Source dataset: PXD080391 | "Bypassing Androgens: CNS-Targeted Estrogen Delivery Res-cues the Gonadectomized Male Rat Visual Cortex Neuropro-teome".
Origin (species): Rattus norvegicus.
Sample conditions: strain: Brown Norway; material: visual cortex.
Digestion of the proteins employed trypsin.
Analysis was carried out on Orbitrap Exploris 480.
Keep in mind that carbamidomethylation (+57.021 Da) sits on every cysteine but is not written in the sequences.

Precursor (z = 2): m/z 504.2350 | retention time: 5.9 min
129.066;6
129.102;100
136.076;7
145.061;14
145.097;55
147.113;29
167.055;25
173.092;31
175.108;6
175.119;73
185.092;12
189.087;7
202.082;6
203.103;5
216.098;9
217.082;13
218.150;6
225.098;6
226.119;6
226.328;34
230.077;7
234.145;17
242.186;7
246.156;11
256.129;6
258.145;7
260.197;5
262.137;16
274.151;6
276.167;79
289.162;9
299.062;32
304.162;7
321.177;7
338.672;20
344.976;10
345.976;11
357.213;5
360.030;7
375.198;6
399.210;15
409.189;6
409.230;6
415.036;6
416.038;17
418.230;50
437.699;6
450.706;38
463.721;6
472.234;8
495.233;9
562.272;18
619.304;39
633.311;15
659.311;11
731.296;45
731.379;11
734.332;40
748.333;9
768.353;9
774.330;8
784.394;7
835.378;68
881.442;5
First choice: ATTDNSPSSK (prob. 99%)
Modifications: none | Calculated monoisotopic mass: 1006.4567 Da | Intensity explained: 39% | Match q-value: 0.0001 | Protein's organism: Rattus norvegicus
Peak labels:
129.066;6 "?"
129.102;100 "y1-H2O+"
136.076;7 "?"
145.061;14 "?"
145.097;55 "a2+"
147.113;29 "y1+"
167.055;25 "?"
173.092;31 "b2+"
175.108;6 "?"
175.119;73 "?"
185.092;12 "?"
189.087;7 "?"
202.082;6 "?"
203.103;5 "?"
216.098;9 "?"
217.082;13 "?"
218.150;6 "?"
225.098;6 "?"
226.119;6 "?"
226.328;34 "?"
230.077;7 "?"
234.145;17 "y2+"
242.186;7 "?"
246.156;11 "?"
256.129;6 "b3-H2O+"
258.145;7 "?"
260.197;5 "?"
262.137;16 "?"
274.151;6 "?"
276.167;79 "?"
289.162;9 "?"
299.062;32 "?"
304.162;7 "?"
321.177;7 "y3+"
338.672;20 "?"
344.976;10 "?"
345.976;11 "?"
357.213;5 "?"
360.030;7 "?"
375.198;6 "?"
399.210;15 "?"
409.189;6 "y8-H2O++"
409.230;6 "?"
415.036;6 "?"
416.038;17 "?"
418.230;50 "y4+"
437.699;6 "?"
450.706;38 "?"
463.721;6 "?"
472.234;8 "?"
495.233;9 "p-H2O++"
562.272;18 "?"
619.304;39 "y6+"
633.311;15 "?"
659.311;11 "?"
731.296;45 "?"
731.379;11 "?"
734.332;40 "y7+"
748.333;9 "?"
768.353;9 "?"
774.330;8 "b8+"
784.394;7 "?"
835.378;68 "y8+"
881.442;5 "?"
Apparently also in the isolation window: GSNDAYHSR (2+, m/z 503.72): b2+ 145.061, y1+ 175.119, y3+ 399.210, y4+ 562.272, y5+ 633.311, y6+ 748.333